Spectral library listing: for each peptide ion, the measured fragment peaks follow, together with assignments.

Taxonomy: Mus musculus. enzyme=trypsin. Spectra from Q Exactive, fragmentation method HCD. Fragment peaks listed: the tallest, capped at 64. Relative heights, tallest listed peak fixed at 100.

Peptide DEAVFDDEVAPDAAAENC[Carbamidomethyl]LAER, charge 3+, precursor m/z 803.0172
175.120 19 y1
185.052 16
185.092 16 internal PD-28
204.873 13
213.087 27 internal PD
217.082 30 a2
230.078 21
231.201 17
245.076 85 b2
247.087 37
284.124 28 internal APD
288.674 15
316.115 86 b3
355.161 20 internal APDA
375.200 29 y3
390.336 19
415.184 30 b4
531.311 30
648.309 27 y5
658.794 66 y12^2
678.939 21
736.363 22
762.355 29 y6
775.435 82
888.512 29
891.399 100 y7
959.551 30
962.433 98 y8
1023.999 27
1033.463 27 y9
1316.599 83 y12
2144.400 27
2250.851 31
Probability correct: 0.99

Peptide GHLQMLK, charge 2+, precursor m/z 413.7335
60.045 4
70.066 17
70.503 2
71.439 2
72.081 16
84.045 14 immonium Q-17
84.081 27 immonium K-17
86.097 87 immonium L/I
88.040 3
92.305 3
101.071 5 immonium Q
104.053 20 immonium M
110.072 21 immonium H
114.092 19
114.349 2
122.071 4
129.102 38 y1-18
130.087 26 y1-17
136.076 11
147.077 3
147.113 38 y1
150.066 4
159.076 5
167.093 31 a2
171.114 3
173.128 3
175.120 21
178.062 23
187.072 5
187.145 3
195.088 65 b2
199.070 3
206.027 3
223.155 3
223.836 3
224.037 6
242.150 15
260.197 14 y2
267.116 4
272.170 5
283.134 4
298.110 4
299.105 27
301.100 80
301.139 5
308.172 16 b3
316.110 17
318.103 44
319.110 100
338.183 9
373.190 13 internal LQM
385.722 4
391.238 5 y3
396.218 3
396.717 4
436.229 14 b4
466.243 3
537.276 9
565.268 4
567.270 13 b5
568.261 3
632.379 17 y5
713.303 3
721.757 3
Probability correct: 0.98